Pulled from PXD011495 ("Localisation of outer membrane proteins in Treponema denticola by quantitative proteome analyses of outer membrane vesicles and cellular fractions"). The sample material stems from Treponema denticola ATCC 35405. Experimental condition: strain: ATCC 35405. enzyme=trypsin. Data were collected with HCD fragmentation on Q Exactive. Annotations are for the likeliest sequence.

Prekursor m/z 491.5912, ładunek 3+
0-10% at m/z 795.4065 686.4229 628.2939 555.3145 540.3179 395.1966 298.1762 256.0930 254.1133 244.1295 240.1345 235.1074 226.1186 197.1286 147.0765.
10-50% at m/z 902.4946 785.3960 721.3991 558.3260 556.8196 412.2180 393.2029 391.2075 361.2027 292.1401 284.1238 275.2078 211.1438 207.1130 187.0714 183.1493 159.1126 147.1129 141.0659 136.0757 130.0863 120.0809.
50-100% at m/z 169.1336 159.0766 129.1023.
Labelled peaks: a2 (159.0766) | y1-H2O (129.1023) | y1 (147.1129) | y5 (558.3260) | b2 (187.0714) | y2 (275.2078) | y1-NH3 (130.0863) | y8 (902.4946) | KPAD internal (412.2180) | y10^2+ (556.8196) | PAD internal (284.1238) | b3-H2O (256.0930) | SPL internal (298.1762) | y6 (686.4229) | PLSEK internal (555.3145) | y5-H2O (540.3179)
Rank 1: DASSPLSEKPADKK
Confidence: near certain, 99%
Other contenders: none found
Modified residues: none | Monoisotopic mass: 1471.7518 Da | Precursor mass error: -0.0 ppm | Observed mass: 1471.752 Da | Order not shown by the fragments: D1-A2, P5-L6, S7-E8, P10-D12